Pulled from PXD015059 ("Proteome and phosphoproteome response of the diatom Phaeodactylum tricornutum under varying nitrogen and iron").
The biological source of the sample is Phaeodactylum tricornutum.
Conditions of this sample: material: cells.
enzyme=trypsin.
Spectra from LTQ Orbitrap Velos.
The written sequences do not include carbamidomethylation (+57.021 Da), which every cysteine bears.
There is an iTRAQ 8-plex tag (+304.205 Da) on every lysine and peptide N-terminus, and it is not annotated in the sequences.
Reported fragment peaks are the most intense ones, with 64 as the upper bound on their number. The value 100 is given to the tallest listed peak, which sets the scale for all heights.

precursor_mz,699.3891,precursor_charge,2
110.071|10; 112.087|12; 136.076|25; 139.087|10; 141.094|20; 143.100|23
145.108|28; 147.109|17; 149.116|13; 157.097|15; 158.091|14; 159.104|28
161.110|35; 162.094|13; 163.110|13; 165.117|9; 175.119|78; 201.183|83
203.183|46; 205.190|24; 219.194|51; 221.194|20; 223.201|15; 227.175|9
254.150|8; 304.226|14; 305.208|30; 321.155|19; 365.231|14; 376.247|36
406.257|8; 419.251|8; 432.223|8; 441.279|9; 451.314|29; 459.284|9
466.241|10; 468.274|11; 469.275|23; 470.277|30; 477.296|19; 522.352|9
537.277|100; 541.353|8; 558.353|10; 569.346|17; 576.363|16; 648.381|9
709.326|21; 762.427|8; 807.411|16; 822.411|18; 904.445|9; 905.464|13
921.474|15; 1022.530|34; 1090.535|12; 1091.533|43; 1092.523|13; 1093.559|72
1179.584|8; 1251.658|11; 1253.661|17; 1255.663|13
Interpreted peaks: 175.119: y1 +R; 466.241: y4 +GAY; 537.277: y5 +A; 709.326: y7 +GD; 822.411: y8 +I; 921.474: y9 +V; 1022.530: y10 +T; 376.247: b1 +A; 477.296: b2 +T; 576.363: b3 +V; 158.091: y1-NH3; 321.155: y2-NH3; 904.445: y9-NH3; 459.284: b2-H2O; 558.353: b3-H2O; 112.087: immonium R-NH3; 136.076: immonium Y
Top hit: ATVIGDAGAYR (0.99)
PTMs: only the fixed ones
Calculated mass: 1396.7617 Da
Precursor mass error: +1.4 ppm
Bond coverage: 7 of 10
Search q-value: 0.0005
From protein: Uncharacterized protein (PHATRDRAFT_45889, B7FZ20)
Protein positions: 2166-2176
Order not fixed by the main ion series: G5-D6, G8-Y10